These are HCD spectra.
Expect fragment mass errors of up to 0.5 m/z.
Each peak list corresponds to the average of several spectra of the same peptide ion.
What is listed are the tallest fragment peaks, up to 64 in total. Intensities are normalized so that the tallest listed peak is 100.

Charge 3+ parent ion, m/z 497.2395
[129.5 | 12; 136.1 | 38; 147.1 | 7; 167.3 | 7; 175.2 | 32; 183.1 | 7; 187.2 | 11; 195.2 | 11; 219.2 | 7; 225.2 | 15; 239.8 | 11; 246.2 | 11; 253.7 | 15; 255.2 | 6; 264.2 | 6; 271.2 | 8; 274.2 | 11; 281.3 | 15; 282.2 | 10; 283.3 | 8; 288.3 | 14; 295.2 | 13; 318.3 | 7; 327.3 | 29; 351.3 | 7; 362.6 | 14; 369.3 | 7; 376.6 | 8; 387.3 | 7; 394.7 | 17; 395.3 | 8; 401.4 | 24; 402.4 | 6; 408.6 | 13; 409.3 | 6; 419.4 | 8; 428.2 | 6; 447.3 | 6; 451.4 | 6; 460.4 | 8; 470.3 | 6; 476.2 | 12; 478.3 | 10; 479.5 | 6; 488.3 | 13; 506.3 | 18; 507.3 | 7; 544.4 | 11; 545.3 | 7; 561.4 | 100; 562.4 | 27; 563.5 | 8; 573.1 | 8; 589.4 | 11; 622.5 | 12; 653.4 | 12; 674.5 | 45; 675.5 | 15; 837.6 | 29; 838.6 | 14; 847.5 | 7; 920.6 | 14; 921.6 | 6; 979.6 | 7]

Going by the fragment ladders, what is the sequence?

The neutral mass of the precursor (m/z 497.2395, 3+) is 1488.697 Da.

y series, reading in from the C-terminus, initial value water plus a proton (19.018):
y1 175.2: +156.2 = R
y2 288.3: +113.1 = L/I
y3 401.4: +113.1 = L/I
y? 561.4: +160.0 = a mass that would fit C + G
y? 674.5: +113.1 = L/I
y? 837.6: +163.1 = Y
From the last y ion to the whole peptide (MH+): 652.1 = a gap (residues unknown)

We read the b series from the N-terminus, starting from a proton (1.007):
b? 369.3: +368.3 = a gap (residues unknown)
b? 506.3: +137.0 = H
b? 653.4: +147.1 = perhaps F, or M(+15.99)

From these steps alone: [gap 368.3]H[gap 147.1]YL[gap 160.0]LLR. L stands for leucine or isoleucine, which have the same mass.

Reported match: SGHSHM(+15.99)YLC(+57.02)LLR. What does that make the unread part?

SGHS accounts for the 368.3 gap (calc. 368.144).
M(+15.99) accounts for the 147.1 gap (calc. 147.035).
C(+57.02) accounts for the 160.0 gap (calc. 160.031).
Total: 1488.697 Da calculated, 1488.697 Da from the precursor.

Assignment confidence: near certain
Peak assignments:
175.2	y1
288.3	y2
401.4	y3
561.4	y4
281.3	y4 2+
674.5	y5
837.6	y6
419.4	y6 2+
369.3	b4
506.3	b5
253.7	b5 2+
653.4	b6
327.3	b6 2+
271.2	y2-NH3
544.4	y4-NH3
264.2	b3-H2O
351.3	b4-H2O
488.3	b5-H2O
318.3	b6-H2O 2+
478.3	a5
136.1	imm(Y)
402.4	y3 isotope
507.3	b5 isotope
562.4	y4 isotope
675.5	y5 isotope
838.6	y6 isotope